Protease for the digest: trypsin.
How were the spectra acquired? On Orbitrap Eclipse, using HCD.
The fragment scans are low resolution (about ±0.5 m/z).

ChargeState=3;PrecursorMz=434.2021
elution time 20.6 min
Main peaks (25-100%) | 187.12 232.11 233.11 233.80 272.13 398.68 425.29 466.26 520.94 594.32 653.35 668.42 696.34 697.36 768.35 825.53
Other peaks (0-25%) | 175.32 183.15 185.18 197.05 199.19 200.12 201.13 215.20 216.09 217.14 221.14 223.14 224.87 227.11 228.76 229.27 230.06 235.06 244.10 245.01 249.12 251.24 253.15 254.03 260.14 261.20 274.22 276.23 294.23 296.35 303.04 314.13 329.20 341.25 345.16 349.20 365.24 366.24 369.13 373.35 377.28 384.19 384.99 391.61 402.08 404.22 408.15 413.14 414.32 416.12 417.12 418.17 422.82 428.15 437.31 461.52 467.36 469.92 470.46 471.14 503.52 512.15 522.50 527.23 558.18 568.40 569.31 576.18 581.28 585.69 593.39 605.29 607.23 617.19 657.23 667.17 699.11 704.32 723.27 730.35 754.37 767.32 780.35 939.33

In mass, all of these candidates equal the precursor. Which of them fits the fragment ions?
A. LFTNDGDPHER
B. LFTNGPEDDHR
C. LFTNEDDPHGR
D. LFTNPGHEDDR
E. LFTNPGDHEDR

Option C, LFTNEDDPHGR. Series b and y, matched ions: 10 for A, 10 for B, 16 for C, 10 for D and 8 for E.

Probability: 99%
Peak identities: y2 232.11, a2 or y6^3 233.11, y4^2 233.80, b2 261.20, y3 369.13, y7^2 413.14, y4 466.26, y4 13C 467.36, y8^2 470.46, y9^2 520.94, y5 581.28, y10^2 594.32, b5 605.29, y6 696.34, y7 825.53, y8 939.33